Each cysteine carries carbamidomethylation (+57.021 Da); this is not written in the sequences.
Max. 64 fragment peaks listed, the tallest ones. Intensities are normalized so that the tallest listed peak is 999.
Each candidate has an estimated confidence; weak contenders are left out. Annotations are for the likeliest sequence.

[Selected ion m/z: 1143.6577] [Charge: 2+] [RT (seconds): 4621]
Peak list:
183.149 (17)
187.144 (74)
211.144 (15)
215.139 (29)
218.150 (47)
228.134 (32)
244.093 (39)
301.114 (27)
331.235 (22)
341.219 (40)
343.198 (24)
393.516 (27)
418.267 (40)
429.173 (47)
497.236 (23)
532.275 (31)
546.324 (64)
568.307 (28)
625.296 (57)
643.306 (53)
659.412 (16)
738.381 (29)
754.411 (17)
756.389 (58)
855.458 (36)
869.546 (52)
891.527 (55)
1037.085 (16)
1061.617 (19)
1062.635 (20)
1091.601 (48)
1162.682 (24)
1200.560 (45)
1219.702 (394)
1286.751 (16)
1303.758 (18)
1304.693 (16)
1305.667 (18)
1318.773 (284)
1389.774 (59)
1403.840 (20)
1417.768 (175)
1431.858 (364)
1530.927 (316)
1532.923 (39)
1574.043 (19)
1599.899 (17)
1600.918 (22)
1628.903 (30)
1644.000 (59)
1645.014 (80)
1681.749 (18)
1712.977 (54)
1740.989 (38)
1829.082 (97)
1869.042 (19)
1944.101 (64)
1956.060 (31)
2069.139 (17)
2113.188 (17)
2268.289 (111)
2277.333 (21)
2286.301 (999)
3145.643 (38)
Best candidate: no confident match
Precursor neutral mass: 2285.301 Da

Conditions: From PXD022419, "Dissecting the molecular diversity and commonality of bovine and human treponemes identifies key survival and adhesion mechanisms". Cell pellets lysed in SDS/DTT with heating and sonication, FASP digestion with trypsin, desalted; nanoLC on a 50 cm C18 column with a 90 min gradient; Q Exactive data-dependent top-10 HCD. The enzyme used for digestion was trypsin. Recorded on Q Exactive.